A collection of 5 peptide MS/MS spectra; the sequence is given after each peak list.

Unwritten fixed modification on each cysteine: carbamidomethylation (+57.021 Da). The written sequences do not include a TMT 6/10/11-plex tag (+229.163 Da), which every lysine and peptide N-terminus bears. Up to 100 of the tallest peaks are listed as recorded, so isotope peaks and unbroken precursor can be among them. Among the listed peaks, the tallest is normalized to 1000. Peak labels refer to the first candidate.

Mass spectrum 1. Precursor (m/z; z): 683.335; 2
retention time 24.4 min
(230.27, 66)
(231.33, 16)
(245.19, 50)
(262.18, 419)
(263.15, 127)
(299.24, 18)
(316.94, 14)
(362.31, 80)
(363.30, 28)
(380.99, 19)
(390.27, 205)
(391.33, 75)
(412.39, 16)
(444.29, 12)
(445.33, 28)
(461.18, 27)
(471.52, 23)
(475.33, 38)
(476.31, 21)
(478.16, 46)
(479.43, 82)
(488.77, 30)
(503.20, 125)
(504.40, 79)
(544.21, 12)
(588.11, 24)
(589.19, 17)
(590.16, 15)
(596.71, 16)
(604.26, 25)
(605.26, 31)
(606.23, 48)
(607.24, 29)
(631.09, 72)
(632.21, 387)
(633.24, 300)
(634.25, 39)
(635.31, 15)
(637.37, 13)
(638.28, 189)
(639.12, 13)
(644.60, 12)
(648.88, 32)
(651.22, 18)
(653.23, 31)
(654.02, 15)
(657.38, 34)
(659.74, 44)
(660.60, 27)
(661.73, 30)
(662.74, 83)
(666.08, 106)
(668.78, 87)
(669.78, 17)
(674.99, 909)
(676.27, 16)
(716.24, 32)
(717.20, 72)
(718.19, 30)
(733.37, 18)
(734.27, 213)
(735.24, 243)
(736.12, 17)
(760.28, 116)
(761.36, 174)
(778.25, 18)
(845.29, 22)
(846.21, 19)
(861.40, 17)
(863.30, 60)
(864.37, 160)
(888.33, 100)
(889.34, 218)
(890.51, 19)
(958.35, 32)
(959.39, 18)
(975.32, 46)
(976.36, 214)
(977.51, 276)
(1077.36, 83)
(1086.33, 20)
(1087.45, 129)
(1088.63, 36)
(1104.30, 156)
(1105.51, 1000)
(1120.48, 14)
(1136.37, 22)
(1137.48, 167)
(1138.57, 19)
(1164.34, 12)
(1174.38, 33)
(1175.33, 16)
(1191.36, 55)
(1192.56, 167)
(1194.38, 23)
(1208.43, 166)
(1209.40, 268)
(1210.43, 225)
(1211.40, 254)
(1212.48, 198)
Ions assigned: 262.18 -> y2, 478.16 -> y4, 606.23 -> y5, 734.27 -> y6, 863.30 -> y7, 976.36 -> y8, 488.77 -> y8++, 390.27 -> b1, 503.20 -> b2, 632.21 -> b3, 760.28 -> b4, 888.33 -> b5, 975.32 -> b6, 1104.30 -> b7, 1191.36 -> b8, 461.18 -> y4-NH3, 588.11 -> y5-H2O, 716.24 -> y6-H2O, 717.20 -> y6-NH3, 845.29 -> y7-H2O, 1087.45 -> b7-NH3, 1174.38 -> b8-NH3, 475.33 -> a2, 604.26 -> a3, 391.33 -> b1 M+1, 718.19 -> y6-NH3 M+1, 1088.63 -> b7-NH3 M+1, 1175.33 -> b8-NH3 M+1
What it could be:
  CLEQQSESR - near certain
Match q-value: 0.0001 | Source protein: SLIT-ROBO Rho GTPase-activating protein 3 (Srgap3, Q812A2)

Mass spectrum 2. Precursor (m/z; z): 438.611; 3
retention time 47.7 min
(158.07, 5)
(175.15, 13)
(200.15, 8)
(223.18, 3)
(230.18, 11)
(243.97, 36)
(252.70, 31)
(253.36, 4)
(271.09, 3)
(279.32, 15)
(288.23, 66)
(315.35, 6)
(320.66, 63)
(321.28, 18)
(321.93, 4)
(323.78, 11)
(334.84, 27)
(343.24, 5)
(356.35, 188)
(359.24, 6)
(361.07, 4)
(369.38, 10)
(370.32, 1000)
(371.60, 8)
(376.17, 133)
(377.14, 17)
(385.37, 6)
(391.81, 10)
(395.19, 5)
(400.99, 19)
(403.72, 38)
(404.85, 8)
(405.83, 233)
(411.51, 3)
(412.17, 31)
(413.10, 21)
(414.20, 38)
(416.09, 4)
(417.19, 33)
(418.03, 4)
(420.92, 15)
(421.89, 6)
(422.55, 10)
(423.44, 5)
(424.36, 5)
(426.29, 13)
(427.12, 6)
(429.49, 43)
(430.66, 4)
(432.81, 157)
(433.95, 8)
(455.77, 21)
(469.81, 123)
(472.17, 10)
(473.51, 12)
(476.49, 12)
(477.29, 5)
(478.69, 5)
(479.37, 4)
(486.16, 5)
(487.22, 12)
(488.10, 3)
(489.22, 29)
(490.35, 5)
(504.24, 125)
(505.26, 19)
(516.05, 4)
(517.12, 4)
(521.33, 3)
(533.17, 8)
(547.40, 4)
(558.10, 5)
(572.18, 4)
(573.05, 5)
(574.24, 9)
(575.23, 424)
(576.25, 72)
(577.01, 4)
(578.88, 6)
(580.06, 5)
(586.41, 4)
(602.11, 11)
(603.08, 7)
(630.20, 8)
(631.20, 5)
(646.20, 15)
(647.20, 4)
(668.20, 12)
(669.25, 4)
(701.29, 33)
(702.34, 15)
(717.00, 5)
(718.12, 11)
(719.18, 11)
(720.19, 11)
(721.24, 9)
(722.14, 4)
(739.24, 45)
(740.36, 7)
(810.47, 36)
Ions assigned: 376.17 -> y1, 504.24 -> y2, 252.70 -> y2++, 575.23 -> y3, 288.23 -> y3++, 739.24 -> b5, 370.32 -> b5++, 810.47 -> b6, 405.83 -> b6++, 469.81 -> b7++, 432.81 -> prec-H2O+++, 377.14 -> y1 M+1, 505.26 -> y2 M+1, 576.25 -> y3 M+1, 740.36 -> b5 M+1
What it could be:
  ITPTPAQK - very likely
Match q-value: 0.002 | Source protein: Protein phosphatase 1 regulatory subunit 12C (Ppp1r12c, Q3UMT1)

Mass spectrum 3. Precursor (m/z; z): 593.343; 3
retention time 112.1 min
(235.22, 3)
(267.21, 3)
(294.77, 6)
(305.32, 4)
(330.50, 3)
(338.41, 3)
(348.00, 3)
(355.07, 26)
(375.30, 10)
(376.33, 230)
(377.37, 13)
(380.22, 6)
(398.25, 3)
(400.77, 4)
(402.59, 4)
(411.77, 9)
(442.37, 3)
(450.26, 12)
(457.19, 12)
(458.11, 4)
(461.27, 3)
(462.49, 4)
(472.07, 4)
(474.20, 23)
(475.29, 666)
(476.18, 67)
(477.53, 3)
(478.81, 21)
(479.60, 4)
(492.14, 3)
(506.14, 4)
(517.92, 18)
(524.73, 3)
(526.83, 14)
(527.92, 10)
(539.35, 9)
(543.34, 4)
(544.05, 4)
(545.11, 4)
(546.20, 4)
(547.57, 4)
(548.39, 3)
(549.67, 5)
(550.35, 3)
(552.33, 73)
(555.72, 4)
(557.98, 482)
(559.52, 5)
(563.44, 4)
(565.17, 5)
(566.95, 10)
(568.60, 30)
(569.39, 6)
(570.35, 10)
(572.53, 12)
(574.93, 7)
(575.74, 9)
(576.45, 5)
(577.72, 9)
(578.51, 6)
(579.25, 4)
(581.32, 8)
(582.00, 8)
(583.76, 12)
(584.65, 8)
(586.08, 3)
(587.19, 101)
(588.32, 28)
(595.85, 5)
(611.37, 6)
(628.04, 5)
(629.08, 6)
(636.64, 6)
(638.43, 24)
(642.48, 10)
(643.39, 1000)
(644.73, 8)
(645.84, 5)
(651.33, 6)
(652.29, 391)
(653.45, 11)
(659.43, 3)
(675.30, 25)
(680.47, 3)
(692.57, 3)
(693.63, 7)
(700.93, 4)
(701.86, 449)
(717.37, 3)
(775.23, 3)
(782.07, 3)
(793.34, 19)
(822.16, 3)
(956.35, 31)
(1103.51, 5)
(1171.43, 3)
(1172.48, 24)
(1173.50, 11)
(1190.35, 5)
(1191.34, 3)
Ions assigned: 376.33 -> y1, 475.29 -> y2, 675.30 -> y4, 956.35 -> b6, 478.81 -> b6++, 552.33 -> b7++, 652.29 -> b9++, 701.86 -> b10++, 557.98 -> y7-H2O++, 1172.48 -> b8-H2O, 643.39 -> b9-H2O++, 377.37 -> y1 M+1, 476.18 -> y2 M+1, 1173.50 -> b8-H2O M+1
What it could be:
  ELSSFYFSIVK - near certain
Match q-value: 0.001 | Source protein: Isoleucine--tRNA ligase, mitochondrial (Iars2, Q8BIJ6)

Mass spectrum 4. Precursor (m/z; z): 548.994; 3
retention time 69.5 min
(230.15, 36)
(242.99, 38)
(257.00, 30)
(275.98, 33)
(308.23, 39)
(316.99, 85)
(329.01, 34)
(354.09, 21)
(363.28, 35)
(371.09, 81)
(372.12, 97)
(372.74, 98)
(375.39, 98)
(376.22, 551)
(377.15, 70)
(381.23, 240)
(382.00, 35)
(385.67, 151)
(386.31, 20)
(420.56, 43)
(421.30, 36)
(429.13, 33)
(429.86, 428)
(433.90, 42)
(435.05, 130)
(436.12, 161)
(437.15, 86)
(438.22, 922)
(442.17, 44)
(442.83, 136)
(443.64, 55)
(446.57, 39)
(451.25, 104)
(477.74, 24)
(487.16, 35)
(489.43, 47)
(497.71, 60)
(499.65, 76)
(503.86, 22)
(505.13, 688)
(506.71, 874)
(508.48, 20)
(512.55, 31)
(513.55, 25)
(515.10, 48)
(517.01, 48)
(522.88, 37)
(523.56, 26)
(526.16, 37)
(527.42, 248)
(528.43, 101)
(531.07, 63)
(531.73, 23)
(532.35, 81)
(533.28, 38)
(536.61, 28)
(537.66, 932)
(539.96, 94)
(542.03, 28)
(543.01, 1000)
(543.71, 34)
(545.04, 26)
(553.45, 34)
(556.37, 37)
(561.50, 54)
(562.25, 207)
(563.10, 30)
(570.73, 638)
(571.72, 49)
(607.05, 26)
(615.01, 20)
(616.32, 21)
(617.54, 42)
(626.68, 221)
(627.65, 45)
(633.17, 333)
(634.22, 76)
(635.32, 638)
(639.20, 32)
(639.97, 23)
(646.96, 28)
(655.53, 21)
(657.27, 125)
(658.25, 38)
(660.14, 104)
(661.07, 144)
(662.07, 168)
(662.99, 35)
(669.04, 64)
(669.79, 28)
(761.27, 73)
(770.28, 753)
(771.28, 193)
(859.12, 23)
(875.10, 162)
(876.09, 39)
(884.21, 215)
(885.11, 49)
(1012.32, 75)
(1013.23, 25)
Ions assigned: 376.22 -> y1, 505.13 -> y2, 633.17 -> y3, 316.99 -> y3++, 761.27 -> y4, 381.23 -> y4++, 438.22 -> y5++, 442.17 -> b2, 657.27 -> b4, 770.28 -> b5, 385.67 -> b5++, 442.83 -> b6++, 506.71 -> b7++, 570.73 -> b8++, 635.32 -> b9++, 487.16 -> y2-H2O, 639.20 -> b4-H2O, 543.01 -> prec-H2O+++, 377.15 -> y1 M+1, 634.22 -> y3 M+1, 658.25 -> b4 M+1, 771.28 -> b5 M+1
What it could be:
  VLNTLNQQEK - near certain
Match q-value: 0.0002 | Source protein: Golgi-specific brefeldin A-resistance guanine nucleotide exchange factor 1 (Gbf1, Q6DFZ1)

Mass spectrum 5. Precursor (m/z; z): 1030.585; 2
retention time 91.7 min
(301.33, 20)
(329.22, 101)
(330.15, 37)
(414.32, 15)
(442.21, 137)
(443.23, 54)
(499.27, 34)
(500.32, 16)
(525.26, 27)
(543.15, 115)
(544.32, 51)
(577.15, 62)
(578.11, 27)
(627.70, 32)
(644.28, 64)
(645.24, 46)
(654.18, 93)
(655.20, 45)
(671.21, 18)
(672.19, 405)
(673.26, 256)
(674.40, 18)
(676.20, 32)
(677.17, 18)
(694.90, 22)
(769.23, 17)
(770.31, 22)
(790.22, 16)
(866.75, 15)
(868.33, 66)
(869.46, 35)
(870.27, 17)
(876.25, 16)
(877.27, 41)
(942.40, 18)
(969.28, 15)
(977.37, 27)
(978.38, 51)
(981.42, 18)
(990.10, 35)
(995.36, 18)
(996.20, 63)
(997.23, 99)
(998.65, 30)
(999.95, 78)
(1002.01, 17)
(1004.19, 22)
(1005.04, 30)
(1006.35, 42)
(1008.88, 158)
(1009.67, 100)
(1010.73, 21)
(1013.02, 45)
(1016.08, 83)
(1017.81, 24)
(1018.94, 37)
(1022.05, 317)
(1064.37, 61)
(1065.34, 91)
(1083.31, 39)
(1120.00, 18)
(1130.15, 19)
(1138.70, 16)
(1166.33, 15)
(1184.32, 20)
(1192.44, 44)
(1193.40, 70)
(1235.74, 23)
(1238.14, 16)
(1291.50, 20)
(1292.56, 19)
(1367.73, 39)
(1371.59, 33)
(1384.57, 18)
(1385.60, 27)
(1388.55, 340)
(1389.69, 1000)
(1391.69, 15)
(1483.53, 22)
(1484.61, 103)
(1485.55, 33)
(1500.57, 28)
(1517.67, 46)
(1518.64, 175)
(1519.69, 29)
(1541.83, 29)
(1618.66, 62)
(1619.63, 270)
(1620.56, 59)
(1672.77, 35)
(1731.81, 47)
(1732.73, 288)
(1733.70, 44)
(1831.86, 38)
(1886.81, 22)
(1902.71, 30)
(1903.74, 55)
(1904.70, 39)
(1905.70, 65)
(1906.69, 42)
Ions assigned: 577.15 -> y5, 676.20 -> y6, 977.37 -> y9, 1064.37 -> y10, 1192.44 -> y11, 1388.55 -> y13, 694.90 -> y13++, 1517.67 -> y14, 1618.66 -> y15, 1731.81 -> y16, 329.22 -> b1, 442.21 -> b2, 543.15 -> b3, 672.19 -> b4, 769.23 -> b5, 868.33 -> b6, 1083.31 -> b8, 1384.57 -> b11, 1483.53 -> b12, 1371.59 -> y13-NH3, 1500.57 -> y14-NH3, 525.26 -> b3-H2O, 654.18 -> b4-H2O, 978.38 -> b7-H2O, 1065.34 -> b8-H2O, 1367.73 -> b11-NH3, 644.28 -> a4, 443.23 -> b2 M+1, 544.32 -> b3 M+1, 578.11 -> y5 M+1, 677.17 -> y6 M+1, 869.46 -> b6 M+1
What it could be:
  VLTEPVQSTSLVGMLTR - near certain
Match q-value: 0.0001 | Source protein: Protein phosphatase 1 regulatory subunit 21 (Ppp1r21, Q3TDD9)

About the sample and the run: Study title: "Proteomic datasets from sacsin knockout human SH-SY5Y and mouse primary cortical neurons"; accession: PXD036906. Source organism: Mus musculus. The enzyme used for digestion was trypsin. The peptide ions were fragmented by CID. Fragment tolerance: 0.5 m/z.